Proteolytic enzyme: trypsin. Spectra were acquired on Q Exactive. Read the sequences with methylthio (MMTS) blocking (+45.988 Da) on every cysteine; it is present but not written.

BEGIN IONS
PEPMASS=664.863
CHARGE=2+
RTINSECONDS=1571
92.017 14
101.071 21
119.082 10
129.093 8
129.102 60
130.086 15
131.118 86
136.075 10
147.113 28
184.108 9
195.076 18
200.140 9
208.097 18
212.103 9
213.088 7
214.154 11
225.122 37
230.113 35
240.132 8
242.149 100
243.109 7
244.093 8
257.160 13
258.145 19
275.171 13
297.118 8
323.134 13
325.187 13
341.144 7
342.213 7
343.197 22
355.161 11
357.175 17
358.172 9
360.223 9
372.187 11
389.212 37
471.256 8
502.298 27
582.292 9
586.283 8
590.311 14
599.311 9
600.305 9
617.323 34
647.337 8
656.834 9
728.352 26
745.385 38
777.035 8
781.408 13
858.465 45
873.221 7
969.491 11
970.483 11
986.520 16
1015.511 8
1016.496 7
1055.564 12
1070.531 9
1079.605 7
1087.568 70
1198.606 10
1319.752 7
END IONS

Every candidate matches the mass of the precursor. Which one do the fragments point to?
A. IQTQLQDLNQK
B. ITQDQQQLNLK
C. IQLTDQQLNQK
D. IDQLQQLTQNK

Pick A, IQTQLQDLNQK. The number of matched b and y ions is 12 for A, 4 for B, 6 for C and 3 for D.

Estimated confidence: 99%
Ions assigned: imm Q 101.071, y1-H2O 129.102, y1-NH3 130.086, y1 147.113, internal-QT-H2O 212.103, a2 214.154, b2-NH3 225.122, internal-QT 230.113, b2 242.149, internal-NQ 243.109, internal-QD 244.093, y2-H2O 257.160, y2-NH3 258.145, y2 275.171, b3-H2O 325.187, b3 343.197, internal-LQD 357.175, internal-QTQ 358.172, y3-NH3 372.187, y3 389.212, b4 471.256, y4 502.298, y5-H2O 599.311, y5 617.323, y6-NH3 728.352, y6 745.385, y7 858.465, y8-NH3 969.491, y8 986.520, y9 1087.568, y10-NH3 1198.606